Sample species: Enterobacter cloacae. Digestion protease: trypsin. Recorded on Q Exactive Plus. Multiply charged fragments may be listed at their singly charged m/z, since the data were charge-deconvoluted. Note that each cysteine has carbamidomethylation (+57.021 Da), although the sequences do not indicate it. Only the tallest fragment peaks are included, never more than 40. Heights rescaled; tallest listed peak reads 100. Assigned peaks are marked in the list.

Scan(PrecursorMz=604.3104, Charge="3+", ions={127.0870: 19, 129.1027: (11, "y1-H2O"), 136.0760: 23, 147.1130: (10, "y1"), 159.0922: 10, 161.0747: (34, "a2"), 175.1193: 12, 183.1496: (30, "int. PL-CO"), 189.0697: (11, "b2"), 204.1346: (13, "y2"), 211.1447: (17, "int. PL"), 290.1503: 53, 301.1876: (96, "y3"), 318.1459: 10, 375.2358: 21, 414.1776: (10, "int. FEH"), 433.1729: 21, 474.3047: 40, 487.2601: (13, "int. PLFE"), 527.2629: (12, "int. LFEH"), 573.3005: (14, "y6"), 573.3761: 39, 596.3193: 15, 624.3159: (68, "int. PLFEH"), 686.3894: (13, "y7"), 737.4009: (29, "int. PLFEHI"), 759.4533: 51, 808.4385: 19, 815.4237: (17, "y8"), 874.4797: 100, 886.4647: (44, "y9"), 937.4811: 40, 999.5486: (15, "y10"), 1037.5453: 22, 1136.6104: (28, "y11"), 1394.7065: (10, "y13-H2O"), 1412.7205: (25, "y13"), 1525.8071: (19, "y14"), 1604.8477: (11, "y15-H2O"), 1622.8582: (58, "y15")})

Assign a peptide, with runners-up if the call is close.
{"GMPLFEHIAELNGTPGK": "almost certain, 99%"}